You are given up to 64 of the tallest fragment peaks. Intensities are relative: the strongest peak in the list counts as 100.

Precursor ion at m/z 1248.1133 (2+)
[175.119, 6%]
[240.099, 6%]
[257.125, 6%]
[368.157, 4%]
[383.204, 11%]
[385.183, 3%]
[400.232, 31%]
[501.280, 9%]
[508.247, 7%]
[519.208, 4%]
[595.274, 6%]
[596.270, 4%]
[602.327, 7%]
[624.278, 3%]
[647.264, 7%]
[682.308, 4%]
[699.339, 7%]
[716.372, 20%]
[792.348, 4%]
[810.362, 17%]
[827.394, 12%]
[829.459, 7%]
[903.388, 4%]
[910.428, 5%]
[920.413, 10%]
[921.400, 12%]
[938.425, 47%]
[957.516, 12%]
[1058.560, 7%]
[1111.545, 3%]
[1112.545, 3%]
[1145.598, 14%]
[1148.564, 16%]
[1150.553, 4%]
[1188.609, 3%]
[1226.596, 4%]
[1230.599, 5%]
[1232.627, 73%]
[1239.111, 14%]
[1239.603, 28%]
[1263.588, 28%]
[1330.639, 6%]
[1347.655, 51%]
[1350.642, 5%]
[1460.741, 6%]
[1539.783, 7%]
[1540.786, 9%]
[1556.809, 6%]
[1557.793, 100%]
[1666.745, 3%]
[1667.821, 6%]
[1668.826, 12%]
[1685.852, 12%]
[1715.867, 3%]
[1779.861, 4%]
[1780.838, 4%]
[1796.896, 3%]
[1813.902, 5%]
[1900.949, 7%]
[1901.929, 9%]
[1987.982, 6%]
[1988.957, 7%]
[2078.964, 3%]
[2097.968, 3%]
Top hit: KYSESSQQPLN[Deamidated]SSTGAINTTPQR
Estimated confidence: almost certain
Elemental formula: C103H167N31O41; Monoisotopic mass: 2494.1936 Da; Precursor mass error: +7.4 ppm; Share of listed intensity explained: 85%; Bonds covered: 17 of 22; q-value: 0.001; Protein's organism: Dictyostelium discoideum; Neutral mass: 2494.212 Da; Residues the ladder does not order: K1-E4, G15-A16, P21-Q22
Fragment matches:
175.119,y_1
400.232,y_3
501.280,y_4
602.327,y_5
716.372,y_6
829.459,y_7
957.516,y_9
1058.560,y_10
1145.598,y_11
1232.627,y_12
1347.655,y_13
1460.741,y_14
1557.793,y_15
1685.852,y_16
1813.902,y_17
1900.949,y_18
1987.982,y_19
508.247,b_4
595.274,b_5
682.308,b_6
810.362,b_7
938.425,b_8
1148.564,b_10
1263.588,b_11
1779.861,b_17
383.204,y_3-NH3
699.339,y_6-NH3
1330.639,y_13-NH3
1539.783,y_15-H2O
1668.826,y_16-NH3
1796.896,y_17-NH3
792.348,b_7-H2O
920.413,b_8-H2O
921.400,b_8-NH3
2078.964,b_20-NH3
910.428,a_8
1239.111,parent-H2O²⁺
1239.603,parent-NH3²⁺
257.125,internal QQ
1540.786,y_15-H2O iso1

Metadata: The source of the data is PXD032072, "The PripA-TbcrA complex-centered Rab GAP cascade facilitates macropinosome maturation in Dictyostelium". Organism(s): Dictyostelium discoideum. Cleaved with trypsin. The spectra come from Q Exactive, and fragmentation was by HCD.